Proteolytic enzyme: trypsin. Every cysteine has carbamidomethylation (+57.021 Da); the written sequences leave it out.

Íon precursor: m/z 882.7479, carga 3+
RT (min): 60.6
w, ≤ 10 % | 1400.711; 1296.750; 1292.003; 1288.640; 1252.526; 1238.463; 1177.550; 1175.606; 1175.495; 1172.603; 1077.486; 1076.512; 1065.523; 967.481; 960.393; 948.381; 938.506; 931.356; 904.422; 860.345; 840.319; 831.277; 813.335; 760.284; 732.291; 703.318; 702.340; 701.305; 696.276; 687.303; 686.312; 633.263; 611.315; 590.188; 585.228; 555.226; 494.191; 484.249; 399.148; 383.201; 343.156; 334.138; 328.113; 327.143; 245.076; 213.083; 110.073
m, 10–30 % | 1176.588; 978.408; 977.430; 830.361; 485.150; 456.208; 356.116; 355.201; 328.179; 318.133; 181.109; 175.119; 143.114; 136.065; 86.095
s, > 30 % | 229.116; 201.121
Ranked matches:
1. DIVAGIASEEEDEIVVFEGCEHAK - 90%
Elemental formula: C113H176N28O43S
Calculated mass: 2645.2167 Da
Precursor error: +2.0 ppm
Order taken from the database: D1-I2, A4-S8, E9-E13, I14-V15, G19-C20, H22-K24
Explained peaks:
m/z 86.095: Imm-L/I
m/z 110.073: Imm-H
m/z 201.121: a(2)
m/z 229.116: b(2)
m/z 245.076: int. ED
m/z 328.179: b(3)
m/z 334.138: int. FEG
m/z 355.201: y(3)
m/z 484.249: y(4)
m/z 701.305: y(6)
m/z 813.335: y(7)-NH3
m/z 830.361: y(7)
m/z 960.393: y(16)^2
m/z 967.481: b(10)-H2O
m/z 977.430: y(8)
m/z 1076.512: y(9)
m/z 1288.640: y(11)